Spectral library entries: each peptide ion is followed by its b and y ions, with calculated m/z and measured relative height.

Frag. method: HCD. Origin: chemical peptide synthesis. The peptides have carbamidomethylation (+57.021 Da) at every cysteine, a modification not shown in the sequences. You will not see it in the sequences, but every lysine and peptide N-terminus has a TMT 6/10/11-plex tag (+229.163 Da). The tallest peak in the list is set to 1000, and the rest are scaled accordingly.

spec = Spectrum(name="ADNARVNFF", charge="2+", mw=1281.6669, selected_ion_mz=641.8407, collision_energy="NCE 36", mz_values=[166.09, 301.21, 313.15, 379.21, 416.23, 485.77, 530.28, 559.30, 601.31, 682.37, 753.40, 856.48, 867.45, 982.47], intensity_values=[161, 222, 210, 383, 766, 222, 716, 111, 432, 74, 123, 62, 1000, 259], assignment=["y1+", "b1+", "y2+", "b5++", "b2+", "b7++", "b3+", "b8++", "b4+", "y5+", "y6+", "b6+", "y7+", "y8+"])

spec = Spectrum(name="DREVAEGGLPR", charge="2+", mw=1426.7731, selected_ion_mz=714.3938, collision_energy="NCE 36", mz_values=[175.12, 272.17, 345.20, 499.30, 501.30, 522.27, 542.30, 578.81, 628.34, 630.34, 699.38, 798.45, 800.45, 927.49, 929.49, 1043.53, 1083.59, 1156.62, 1253.67], intensity_values=[270, 210, 240, 660, 60, 230, 1000, 200, 60, 50, 50, 130, 60, 190, 320, 200, 70, 380, 220], assignment=["y1+", "y2+", "b1+", "y5+", "b2+", "b8++", "y10++", "b9++", "y6+", "b3+", "y7+", "y8+", "b5+", "y9+", "b6+", "b8+", "y10+", "b9+", "b10+"])

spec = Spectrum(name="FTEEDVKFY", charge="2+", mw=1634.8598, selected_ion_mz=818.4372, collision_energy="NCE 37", mz_values=[377.24, 478.29, 607.33, 654.37, 686.41, 727.90, 736.37, 785.48, 851.40, 900.50, 950.47, 1029.55, 1158.59, 1259.64], intensity_values=[280, 130, 190, 290, 290, 130, 170, 410, 1000, 110, 250, 100, 70, 150], assignment=["b1+", "b2+", "b3+", "b7++", "y3+", "b8++", "b4+", "y4+", "b5+", "y5+", "b6+", "y6+", "y7+", "y8+"])

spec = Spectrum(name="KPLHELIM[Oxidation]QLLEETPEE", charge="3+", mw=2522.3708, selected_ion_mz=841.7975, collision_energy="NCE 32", mz_values=[148.06, 277.10, 374.16, 467.82, 475.20, 532.34, 587.43, 588.88, 645.42, 718.94, 782.97, 797.56, 839.51, 896.05, 934.62, 960.57, 1025.09, 1063.67, 1075.62, 1176.75, 1289.83], intensity_values=[20, 70, 1000, 30, 130, 140, 140, 230, 280, 280, 660, 20, 610, 270, 30, 220, 180, 30, 70, 40, 50], assignment=["y1+", "y2+", "y3+", "b4++", "y4+", "b5++", "b1+", "b6++", "b7++", "b8++", "b9++", "b3+", "b10++", "b11++", "b4+", "b12++", "b13++", "b5+", "b14++", "b6+", "b7+"])

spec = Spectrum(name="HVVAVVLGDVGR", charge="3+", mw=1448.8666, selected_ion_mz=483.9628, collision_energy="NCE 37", mz_values=[175.12, 184.12, 232.14, 233.65, 283.19, 308.67, 318.71, 331.21, 367.23, 368.24, 446.24, 466.30, 503.26, 565.37, 616.34, 636.40, 715.41, 735.47, 814.48, 834.54, 885.52], intensity_values=[170, 20, 60, 90, 390, 20, 790, 850, 620, 170, 110, 640, 840, 390, 750, 1000, 400, 520, 100, 120, 120], assignment=["y1+", "b1++", "y2+", "b2++", "b3++", "y6++", "b4++", "y3+", "b1+", "b5++", "y4+", "b2+", "y5+", "b3+", "y6+", "b4+", "y7+", "b5+", "y8+", "b6+", "y9+"])

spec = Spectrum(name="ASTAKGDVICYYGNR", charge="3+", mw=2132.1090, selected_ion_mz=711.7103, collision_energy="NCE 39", mz_values=[175.12, 289.16, 301.21, 346.18, 388.24, 459.29, 487.81, 489.29, 509.25, 545.32, 560.32, 594.85, 651.40, 672.31, 731.41, 787.40, 812.94, 822.92, 832.34, 873.45, 894.47, 916.96, 922.98, 945.42, 980.01, 1044.49, 1089.63, 1159.52, 1216.54], intensity_values=[330, 30, 220, 90, 120, 90, 50, 100, 90, 1000, 80, 340, 260, 90, 230, 30, 50, 30, 110, 30, 20, 60, 20, 60, 80, 190, 20, 20, 60], assignment=["y1+", "y2+", "b1+", "y3+", "b2+", "b5++", "b6++", "b3+", "y4+", "b7++", "b4+", "b8++", "b9++", "y5+", "b10++", "y11++", "b11++", "y12++", "y6+", "y13++", "b12++", "y14++", "b13++", "y7+", "b14++", "y8+", "b7+", "y9+", "y10+"])

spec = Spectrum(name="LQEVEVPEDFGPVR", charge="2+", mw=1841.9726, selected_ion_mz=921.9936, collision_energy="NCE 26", mz_values=[175.12, 343.25, 371.24, 428.26, 471.31, 575.33, 600.36, 690.36, 699.42, 828.47, 916.45, 927.53, 1015.52, 1144.56, 1153.63, 1243.63, 1268.66, 1372.67, 1415.73, 1472.75, 1500.73, 1668.87], intensity_values=[80, 210, 10, 40, 100, 1000, 170, 110, 140, 260, 290, 430, 140, 110, 70, 120, 540, 70, 40, 30, 120, 30], assignment=["y1+", "b1+", "y3+", "y4+", "b2+", "y5+", "b3+", "y6+", "b4+", "b5+", "y8+", "b6+", "y9+", "y10+", "b8+", "y11+", "b9+", "y12+", "b10+", "b11+", "y13+", "b13+"])

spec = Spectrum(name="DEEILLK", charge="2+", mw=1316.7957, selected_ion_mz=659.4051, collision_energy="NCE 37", mz_values=[345.20, 376.28, 474.24, 489.36, 602.44, 603.28, 715.53, 716.37, 829.45, 844.57, 942.53, 973.61], intensity_values=[400, 650, 330, 470, 460, 1000, 230, 800, 720, 130, 300, 150], assignment=["b1+", "y1+", "b2+", "y2+", "y3+", "b3+", "y4+", "b4+", "b5+", "y5+", "b6+", "y6+"])

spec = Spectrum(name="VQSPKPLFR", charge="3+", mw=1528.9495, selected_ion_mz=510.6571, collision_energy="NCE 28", mz_values=[175.12, 322.19, 329.24, 457.30, 493.82, 499.82, 532.32, 537.34, 544.33, 601.37, 604.89, 641.38, 678.43], intensity_values=[380, 30, 120, 60, 110, 1000, 90, 90, 60, 260, 340, 40, 490], assignment=["y1+", "y2+", "b1+", "b2+", "y6++", "b5++", "y4+", "y7++", "b3+", "y8++", "b7++", "b4+", "b8++"])